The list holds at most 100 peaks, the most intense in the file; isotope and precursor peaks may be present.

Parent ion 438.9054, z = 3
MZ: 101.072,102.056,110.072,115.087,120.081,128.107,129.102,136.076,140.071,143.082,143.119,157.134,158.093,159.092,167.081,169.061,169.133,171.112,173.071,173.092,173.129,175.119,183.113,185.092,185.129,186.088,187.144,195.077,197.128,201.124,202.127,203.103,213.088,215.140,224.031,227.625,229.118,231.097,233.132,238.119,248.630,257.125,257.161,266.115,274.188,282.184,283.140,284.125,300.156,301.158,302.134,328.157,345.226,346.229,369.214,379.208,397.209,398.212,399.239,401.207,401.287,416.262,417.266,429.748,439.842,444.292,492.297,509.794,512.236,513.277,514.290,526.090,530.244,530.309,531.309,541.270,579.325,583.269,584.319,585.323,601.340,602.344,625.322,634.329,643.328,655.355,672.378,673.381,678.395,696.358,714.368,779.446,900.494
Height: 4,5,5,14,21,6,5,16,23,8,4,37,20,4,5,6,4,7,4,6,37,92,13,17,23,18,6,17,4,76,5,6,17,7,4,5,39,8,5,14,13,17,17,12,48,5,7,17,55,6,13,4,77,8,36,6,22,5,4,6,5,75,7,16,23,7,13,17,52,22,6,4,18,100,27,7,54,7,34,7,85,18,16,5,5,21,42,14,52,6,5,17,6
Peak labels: 175.119 [y1], 274.188 [y2], 345.226 [y3], 416.262 [y4], 530.309 [y5], 601.340 [y6], 672.378 [y7], 900.494 [y9], 231.097 [b2], 302.134 [b3], 530.244 [b5], 643.328 [b6], 714.368 [b7], 158.093 [y1-NH3], 257.161 [y2-NH3], 399.239 [y4-NH3], 513.277 [y5-NH3], 584.319 [y6-NH3], 655.355 [y7-NH3], 213.088 [b2-H2O], 284.125 [b3-H2O], 397.209 [b4-H2O], 512.236 [b5-H2O], 625.322 [b6-H2O], 696.358 [b7-H2O], 102.056 [a1], 203.103 [a2], 115.087 [internal-AA-CO], 143.082 [internal-AA], 143.119 [internal-AV-CO], 157.134 [internal-AI-CO], 171.112 [internal-AV], 173.092 [internal-TA], 185.129 [internal-AI], 186.088 [internal-AN], 201.124 [internal-ID-CO], 229.118 [internal-ID], 257.125 [internal-AAN], 300.156 [internal-AID], 202.127 [internal-ID-CO 13C], 301.158 [internal-AID 13C], 346.229 [y3 13C], 398.212 [b4-H2O 13C], 417.266 [y4 13C], 531.309 [y5 13C], 585.323 [y6-NH3 13C], 602.344 [y6 13C], 673.381 [y7 13C]
Match: ETAIDLAANAAVR
Confidence: 99%
Modified residues: none; Calculated mass: 1313.6939 Da; Error: +0.3 ppm; Share of listed intensity explained: 69%; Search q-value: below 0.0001; Residues whose order the peaks leave open: E1-T2

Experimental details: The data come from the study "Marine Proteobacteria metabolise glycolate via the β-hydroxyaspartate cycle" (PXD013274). Sample source (organism): Paracoccus denitrificans PD1222. Conditions of this sample: strain: PD1222; material: cells; time: mid-exponential phase; extract: SDS lysate, tryptic peptides (SP3). Protein digestion was performed with trypsin. Source instrument: Q Exactive.